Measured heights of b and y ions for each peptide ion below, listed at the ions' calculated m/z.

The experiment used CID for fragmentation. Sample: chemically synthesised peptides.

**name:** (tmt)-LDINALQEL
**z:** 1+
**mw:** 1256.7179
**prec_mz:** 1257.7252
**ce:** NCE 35
1126.63 ... 100 b_8+; 997.59 ... 81 b_7+; 869.53 ... 78 b_6+; 756.45 ... 65 b_5+;
685.41 ... 44 b_4+; 458.28 ... 27 b_2+; 571.37 ... 17 b_3+

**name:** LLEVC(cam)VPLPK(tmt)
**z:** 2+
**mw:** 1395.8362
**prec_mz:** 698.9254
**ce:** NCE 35
683.47 ... 100 y_4+; 714.39 ... 31 b_6+; 376.28 ... 25 y_1+; 473.33 ... 17 y_2+;
585.84 ... 13 y_8++; 615.32 ... 13 b_5+; 924.52 ... 10 b_8+; 642.38 ... 9 y_9++;
1021.58 ... 9 b_9+; 782.53 ... 8 y_5+; 942.56 ... 8 y_6+; 586.41 ... 7 y_3+;
471.79 ... 5 y_6++; 455.29 ... 4 b_4+; 811.44 ... 4 b_7+; 1041.63 ... 3 y_7+;
227.18 ... 2 b_2+; 356.22 ... 2 b_3+

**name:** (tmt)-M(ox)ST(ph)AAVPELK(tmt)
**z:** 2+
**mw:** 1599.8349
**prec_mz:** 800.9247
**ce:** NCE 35
715.46 ... 100 y_4+; 886.39 ... 53 b_6+; 956.60 ... 45 y_7+; 716.29 ... 35 b_4+;
814.52 ... 22 y_5+; 885.56 ... 18 y_6+; 376.28 ... 15 y_1+; 787.33 ... 15 b_5+;
489.36 ... 13 y_2+; 618.40 ... 11 y_3+; 377.21 ... 5 b_1+; 612.83 ... 5 y_9++;
1225.57 ... 5 b_9+; 645.25 ... 3 b_3+; 1112.49 ... 3 b_8+; 1224.64 ... 3 y_9+;
464.24 ... 2 b_2+

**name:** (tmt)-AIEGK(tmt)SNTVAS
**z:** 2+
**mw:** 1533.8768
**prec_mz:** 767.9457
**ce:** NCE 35
715.42 ... 100 b_10++; 679.91 ... 86 b_9++; 630.37 ... 61 b_8++; 579.85 ... 16 b_7++;
543.33 ... 14 b_3+; 992.56 ... 13 y_8+; 414.29 ... 8 b_2+; 1121.60 ... 8 y_9+;
301.21 ... 6 b_1+; 1234.68 ... 6 y_10+; 479.31 ... 3 b_5++; 522.83 ... 2 b_6++;
600.36 ... 2 b_4+; 617.85 ... 2 y_10++; 957.61 ... 2 b_5+; 935.54 ... 1 y_7+;
1158.69 ... 1 b_7+

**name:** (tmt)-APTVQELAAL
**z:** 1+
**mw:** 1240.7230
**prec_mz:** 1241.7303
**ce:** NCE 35
1039.60 ... 100 b_8+; 1110.64 ... 96 b_9+; 968.56 ... 63 b_7+; 855.48 ... 50 b_6+;
726.43 ... 15 b_5+; 598.38 ... 12 b_4+; 941.53 ... 8 y_9+; 499.31 ... 4 b_3+

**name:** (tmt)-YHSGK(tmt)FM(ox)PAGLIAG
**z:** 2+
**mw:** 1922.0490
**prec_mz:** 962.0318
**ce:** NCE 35
889.00 ... 100 b_12++; 832.46 ... 81 b_11++; 892.46 ... 64 y_9+; 924.52 ... 61 b_13++;
775.91 ... 20 b_10++; 747.40 ... 18 b_9++; 1325.71 ... 14 b_7+; 663.36 ... 13 b_7++;
598.36 ... 8 y_7+; 1178.67 ... 8 b_6+; 393.23 ... 6 b_1+; 530.29 ... 6 b_2+;
1031.60 ... 6 b_5+; 617.32 ... 4 b_3+; 1393.77 ... 4 y_12+; 674.35 ... 3 b_4+;
745.39 ... 3 y_8+; 765.92 ... 3 y_13++; 1306.74 ... 3 y_11+; 1530.83 ... 3 y_13+;
653.87 ... 2 y_11++; 711.88 ... 2 b_8++; 1249.72 ... 1 y_10+

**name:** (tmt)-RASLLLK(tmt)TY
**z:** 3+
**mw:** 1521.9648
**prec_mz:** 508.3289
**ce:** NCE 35
640.39 ... 100 y_3+; 433.78 ... 88 y_5++; 386.27 ... 72 b_1+; 442.30 ... 66 b_6++;
620.93 ... 66 b_7++; 753.47 ... 60 y_4+; 283.13 ... 25 y_2+; 329.22 ... 24 b_4++;
671.45 ... 18 b_8++; 770.51 ... 18 b_5+; 490.32 ... 16 y_6++; 182.08 ... 15 y_1+;
272.67 ... 13 b_3++; 866.55 ... 13 y_5+; 657.42 ... 12 b_4+; 193.64 ... 7 b_1++;
544.34 ... 7 b_3+; 883.59 ... 7 b_6+; 229.16 ... 6 b_2++; 377.24 ... 6 y_4++;
320.70 ... 3 y_3++; 457.31 ... 3 b_2+; 533.84 ... 1 y_7++; 569.36 ... 1 y_8++;
979.64 ... 1 y_6+

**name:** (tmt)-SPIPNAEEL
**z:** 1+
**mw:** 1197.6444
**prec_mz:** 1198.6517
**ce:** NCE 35
527.34 ... 100 b_3+; 1067.56 ... 83 b_8+; 672.32 ... 82 y_6+; 938.51 ... 60 b_7+;
882.46 ... 48 y_8+; 809.47 ... 26 b_6+; 738.43 ... 22 b_5+; 414.26 ... 3 b_2+;
785.40 ... 2 y_7+

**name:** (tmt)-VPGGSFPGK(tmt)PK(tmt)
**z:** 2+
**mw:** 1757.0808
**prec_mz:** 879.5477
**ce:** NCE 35
715.43 ... 100 y_10++; 1429.86 ... 48 y_10+; 984.66 ... 22 y_5+; 329.24 ... 17 b_1+;
473.33 ... 16 y_2+; 1285.77 ... 9 b_9+; 774.43 ... 7 b_6+; 492.83 ... 6 y_5++;
643.39 ... 5 b_9++; 376.28 ... 3 y_1+; 627.37 ... 3 b_5+; 1131.73 ... 3 y_6+;
638.39 ... 2 y_8++; 830.59 ... 2 y_3+; 887.61 ... 2 y_4+; 1275.78 ... 2 y_8+;
566.37 ... 1 y_6++; 609.88 ... 1 y_7++; 666.91 ... 1 y_9++; 1218.76 ... 1 y_7+;
1332.80 ... 1 y_9+; 1382.82 ... 1 b_10+

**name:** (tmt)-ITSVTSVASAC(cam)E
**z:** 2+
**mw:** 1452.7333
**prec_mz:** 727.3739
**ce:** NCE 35
917.55 ... 100 b_7+; 988.59 ... 69 b_8+; 1146.66 ... 61 b_10+; 537.20 ... 55 y_5+;
308.09 ... 45 y_2+; 466.16 ... 28 y_4+; 1075.62 ... 22 b_9+; 630.40 ... 20 b_4+;
824.35 ... 17 y_8+; 818.48 ... 15 b_6+; 379.13 ... 12 y_3+; 636.27 ... 11 y_6+;
923.41 ... 6 y_9+; 444.30 ... 4 b_2+; 531.33 ... 4 b_3+; 1111.49 ... 4 y_11+;
343.25 ... 3 b_1+; 731.45 ... 2 b_5+; 1010.45 ... 2 y_10+

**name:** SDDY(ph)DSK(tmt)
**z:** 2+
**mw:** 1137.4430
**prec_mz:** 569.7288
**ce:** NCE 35
561.12 ... 100 b_4+; 468.70 ... 46 y_5++; 463.31 ... 34 y_2+; 376.28 ... 33 y_1+;
578.33 ... 25 y_3+; 676.15 ... 17 b_5+; 526.21 ... 12 y_6++; 821.36 ... 10 y_4+;
763.18 ... 7 b_6+; 318.09 ... 5 b_3+; 936.39 ... 3 y_5+; 203.07 ... 2 b_2+